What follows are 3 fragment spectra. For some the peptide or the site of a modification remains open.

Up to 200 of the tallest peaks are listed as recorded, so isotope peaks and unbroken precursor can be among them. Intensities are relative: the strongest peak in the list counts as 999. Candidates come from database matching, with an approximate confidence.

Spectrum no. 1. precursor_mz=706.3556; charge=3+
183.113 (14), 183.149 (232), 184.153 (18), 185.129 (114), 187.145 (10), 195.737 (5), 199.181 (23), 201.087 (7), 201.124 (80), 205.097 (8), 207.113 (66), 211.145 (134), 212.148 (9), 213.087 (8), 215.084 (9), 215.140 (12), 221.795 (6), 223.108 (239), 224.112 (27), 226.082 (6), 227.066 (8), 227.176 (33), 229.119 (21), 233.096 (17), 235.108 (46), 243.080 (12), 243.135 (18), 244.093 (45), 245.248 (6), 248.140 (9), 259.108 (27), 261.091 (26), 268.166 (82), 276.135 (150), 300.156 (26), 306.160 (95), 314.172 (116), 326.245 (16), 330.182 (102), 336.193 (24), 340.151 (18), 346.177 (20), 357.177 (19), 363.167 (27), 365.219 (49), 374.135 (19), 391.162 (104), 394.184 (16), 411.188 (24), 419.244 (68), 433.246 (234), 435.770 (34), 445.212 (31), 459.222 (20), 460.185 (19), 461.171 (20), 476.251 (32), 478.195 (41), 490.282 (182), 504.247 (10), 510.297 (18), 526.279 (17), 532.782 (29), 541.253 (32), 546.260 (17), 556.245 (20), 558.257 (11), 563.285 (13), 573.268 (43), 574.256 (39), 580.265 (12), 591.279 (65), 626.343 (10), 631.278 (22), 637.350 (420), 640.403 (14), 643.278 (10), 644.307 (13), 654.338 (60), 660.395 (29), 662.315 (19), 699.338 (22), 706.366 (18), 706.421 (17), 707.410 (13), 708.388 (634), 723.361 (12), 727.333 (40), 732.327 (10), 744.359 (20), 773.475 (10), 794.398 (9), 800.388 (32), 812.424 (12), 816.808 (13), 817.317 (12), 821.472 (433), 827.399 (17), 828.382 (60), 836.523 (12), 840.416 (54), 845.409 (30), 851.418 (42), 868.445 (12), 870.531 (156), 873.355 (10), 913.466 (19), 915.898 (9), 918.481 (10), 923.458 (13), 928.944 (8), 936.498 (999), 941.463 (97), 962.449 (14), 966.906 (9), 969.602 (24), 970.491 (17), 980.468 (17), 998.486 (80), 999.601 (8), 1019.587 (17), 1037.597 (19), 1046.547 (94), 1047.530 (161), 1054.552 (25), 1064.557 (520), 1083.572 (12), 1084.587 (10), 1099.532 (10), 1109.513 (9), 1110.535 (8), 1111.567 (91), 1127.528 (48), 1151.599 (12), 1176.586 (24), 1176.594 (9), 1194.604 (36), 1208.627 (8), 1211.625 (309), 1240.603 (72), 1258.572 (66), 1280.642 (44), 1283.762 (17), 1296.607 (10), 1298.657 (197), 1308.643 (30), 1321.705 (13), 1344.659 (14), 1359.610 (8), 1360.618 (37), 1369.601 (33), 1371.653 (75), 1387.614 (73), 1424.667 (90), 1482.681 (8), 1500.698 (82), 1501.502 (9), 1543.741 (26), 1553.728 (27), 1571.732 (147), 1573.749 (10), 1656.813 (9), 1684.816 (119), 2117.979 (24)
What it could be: {"AIEMEGLTWGAHQFIPIGF": 0.99}
Mods: none
Theoretical neutral mass: 2116.0452 Da
Explained intensity: 15%
Bonds covered: 13 of 18
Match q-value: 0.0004
From protein: Elongation factor 1-beta (EFB1, P32471)
Peak labels: b2 = 185.13; y2-H2O = 205.10; y2 = 223.11; y2 M+1 = 224.11; b3 = 314.17; y3 = 336.19; y4 = 433.25; b4 = 445.21; a5 = 546.26; b5-H2O = 556.25; b5 = 574.26; b6 = 631.28; b7 = 744.36; b8-H2O = 827.40; b8 = 845.41; b12 = 1296.61; b13 = 1424.67; a14 = 1543.74; b14-H2O = 1553.73; b14 = 1571.73; a15 = 1656.81; b15 = 1684.82

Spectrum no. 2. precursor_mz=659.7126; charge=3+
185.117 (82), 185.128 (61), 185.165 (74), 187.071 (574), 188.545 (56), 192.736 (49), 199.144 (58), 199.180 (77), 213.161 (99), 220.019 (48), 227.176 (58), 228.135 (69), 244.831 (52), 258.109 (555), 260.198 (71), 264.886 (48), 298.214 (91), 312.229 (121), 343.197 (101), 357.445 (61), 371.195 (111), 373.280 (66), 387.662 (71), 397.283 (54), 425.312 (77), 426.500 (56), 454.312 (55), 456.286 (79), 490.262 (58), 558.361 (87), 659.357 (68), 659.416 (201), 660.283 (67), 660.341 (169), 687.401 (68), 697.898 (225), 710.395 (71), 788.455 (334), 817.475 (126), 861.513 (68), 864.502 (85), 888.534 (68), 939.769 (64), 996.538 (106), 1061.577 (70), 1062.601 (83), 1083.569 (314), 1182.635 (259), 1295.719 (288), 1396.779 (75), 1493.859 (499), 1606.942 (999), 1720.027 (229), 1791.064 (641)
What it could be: unassigned

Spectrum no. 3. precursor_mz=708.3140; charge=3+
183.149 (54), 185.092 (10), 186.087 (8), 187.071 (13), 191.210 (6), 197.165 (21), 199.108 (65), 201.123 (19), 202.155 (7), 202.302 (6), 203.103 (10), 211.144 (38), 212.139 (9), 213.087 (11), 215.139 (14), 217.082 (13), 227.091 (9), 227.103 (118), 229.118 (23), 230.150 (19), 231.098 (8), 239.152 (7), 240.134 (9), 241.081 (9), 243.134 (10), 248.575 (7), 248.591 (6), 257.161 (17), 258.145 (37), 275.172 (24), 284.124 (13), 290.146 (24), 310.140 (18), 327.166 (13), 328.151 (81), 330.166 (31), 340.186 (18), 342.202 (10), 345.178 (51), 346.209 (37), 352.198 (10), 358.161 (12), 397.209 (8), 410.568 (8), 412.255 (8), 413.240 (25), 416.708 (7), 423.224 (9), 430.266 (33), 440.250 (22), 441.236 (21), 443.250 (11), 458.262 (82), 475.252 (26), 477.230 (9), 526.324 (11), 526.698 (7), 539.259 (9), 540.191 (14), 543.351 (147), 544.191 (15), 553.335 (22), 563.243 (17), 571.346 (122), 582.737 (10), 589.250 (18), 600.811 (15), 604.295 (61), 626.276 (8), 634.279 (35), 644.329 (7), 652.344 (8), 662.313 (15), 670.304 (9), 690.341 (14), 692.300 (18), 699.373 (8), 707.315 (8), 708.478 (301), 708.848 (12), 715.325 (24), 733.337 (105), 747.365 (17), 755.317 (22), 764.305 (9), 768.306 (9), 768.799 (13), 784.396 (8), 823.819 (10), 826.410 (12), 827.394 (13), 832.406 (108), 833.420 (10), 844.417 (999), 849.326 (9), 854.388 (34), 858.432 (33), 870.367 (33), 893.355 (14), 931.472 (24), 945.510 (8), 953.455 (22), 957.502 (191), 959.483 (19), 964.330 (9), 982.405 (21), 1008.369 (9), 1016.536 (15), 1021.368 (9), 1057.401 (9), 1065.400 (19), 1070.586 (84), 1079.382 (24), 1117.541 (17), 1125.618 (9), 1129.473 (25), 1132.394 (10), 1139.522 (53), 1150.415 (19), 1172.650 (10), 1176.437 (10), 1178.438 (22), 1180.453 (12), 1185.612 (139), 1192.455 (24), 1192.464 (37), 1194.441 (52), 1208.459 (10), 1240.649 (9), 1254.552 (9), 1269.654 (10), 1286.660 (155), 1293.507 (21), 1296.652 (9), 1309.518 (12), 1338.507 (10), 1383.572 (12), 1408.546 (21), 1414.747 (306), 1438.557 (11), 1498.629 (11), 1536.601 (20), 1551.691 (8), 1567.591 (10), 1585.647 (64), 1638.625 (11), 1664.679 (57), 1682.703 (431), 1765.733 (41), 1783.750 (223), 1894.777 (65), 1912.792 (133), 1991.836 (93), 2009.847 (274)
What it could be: {"LPETPSDEDGEVVEEEAQK with a sodium ion in place of a proton (+21.982 Da); the site is not settled": 0.90}
From protein: Nucleoporin NUP159 (NUP159, P40477)
Peak labels: a2 = 183.15; b2 = 211.14; y2-H2O = 257.16; y2-NH3 = 258.15; y2 = 275.17; int. PET-H2O = 310.14; int. PET = 328.15; b3 = 340.19; y3 = 346.21; int. VEE = 358.16; a4 = 413.24; y7(2+) = 416.71; b4-H2O = 423.22; b4 = 441.24; y4 = 475.25; int. PSDED = 544.19; y5 = 604.30; y12(2+) = 692.30; y6-H2O = 715.33; y6 = 733.34; y7 = 832.41; y8 = 931.47; y10 = 1139.52; b11 = 1192.46; y11 = 1254.55; y13 = 1498.63; y14 = 1585.65; y15-H2O = 1664.68; y15 = 1682.70; y16-H2O = 1765.73; y16 = 1783.75; y17-H2O = 1894.78; y17 = 1912.79; y18-H2O = 1991.84; y18 = 2009.85

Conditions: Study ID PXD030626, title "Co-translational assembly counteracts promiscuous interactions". Organism(s): Saccharomyces cerevisiae. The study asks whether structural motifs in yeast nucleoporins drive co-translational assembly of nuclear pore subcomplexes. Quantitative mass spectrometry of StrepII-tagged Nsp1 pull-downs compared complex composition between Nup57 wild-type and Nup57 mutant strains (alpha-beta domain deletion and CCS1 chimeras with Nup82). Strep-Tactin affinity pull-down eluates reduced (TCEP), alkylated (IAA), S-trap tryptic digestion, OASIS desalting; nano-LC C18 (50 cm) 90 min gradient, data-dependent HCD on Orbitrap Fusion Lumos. Peptides were generated by digestion with trypsin. Instrument for these spectra: Orbitrap Fusion Lumos. Processing: isotope clusters collapsed and converted to charge 1; other peaks left as measured.